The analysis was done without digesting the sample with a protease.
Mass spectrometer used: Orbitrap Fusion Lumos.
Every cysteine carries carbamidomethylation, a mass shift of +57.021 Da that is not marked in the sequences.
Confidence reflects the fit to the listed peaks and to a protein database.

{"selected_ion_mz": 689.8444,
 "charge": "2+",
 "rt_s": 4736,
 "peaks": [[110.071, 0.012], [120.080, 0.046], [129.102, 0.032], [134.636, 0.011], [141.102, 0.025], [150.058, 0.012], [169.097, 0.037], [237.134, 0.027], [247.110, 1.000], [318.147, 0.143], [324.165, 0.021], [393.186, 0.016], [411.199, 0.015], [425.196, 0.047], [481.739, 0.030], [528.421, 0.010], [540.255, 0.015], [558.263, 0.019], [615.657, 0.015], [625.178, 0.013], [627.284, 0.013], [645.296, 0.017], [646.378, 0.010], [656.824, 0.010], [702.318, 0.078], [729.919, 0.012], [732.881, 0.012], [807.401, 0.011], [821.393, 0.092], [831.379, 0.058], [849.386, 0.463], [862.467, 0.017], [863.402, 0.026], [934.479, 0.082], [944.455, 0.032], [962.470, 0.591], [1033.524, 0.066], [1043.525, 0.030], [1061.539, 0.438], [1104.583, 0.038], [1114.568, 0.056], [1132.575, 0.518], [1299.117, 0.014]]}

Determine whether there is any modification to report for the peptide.
No, there is none to report.

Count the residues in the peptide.
It contains 13 residues.

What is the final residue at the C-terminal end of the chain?
M = methionine.

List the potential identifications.
VHSSFSGFLVAPM
Probability: 0.99

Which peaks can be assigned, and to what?
247.110: y2
962.470: b9
1132.575: b11
849.386: b8
1061.539: b10
318.147: y3
821.393: a8
934.479: a9
702.318: b7
831.379: b8-H2O
1114.568: b11-H2O
425.196: b8++
120.080: Imm-F
1104.583: a11
169.097: internal AP
944.455: b9-H2O
1043.525: b10-H2O
481.739: b9++
237.134: b2
141.102: internal AP-CO
324.165: b3
558.263: b5
645.296: b6
393.186: b4-H2O
540.255: b5-H2O
411.199: b4
627.284: b6-H2O
110.071: Imm-H
150.058: y1

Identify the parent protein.
Collagen alpha-1(X) chain (COL10A1, Q03692, Homo sapiens), residues 668 to 680.

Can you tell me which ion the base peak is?
m/z 247.110 represents y2, namely the last 2 residues (PM), charge 1+.

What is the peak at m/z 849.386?
Ion: b8. m/z: 849.386. Corresponds to the first 8 residues (VHSSFSGF), charge 1+.

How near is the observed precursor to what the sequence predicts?
Calc. m/z 689.8448, error -0.6 ppm.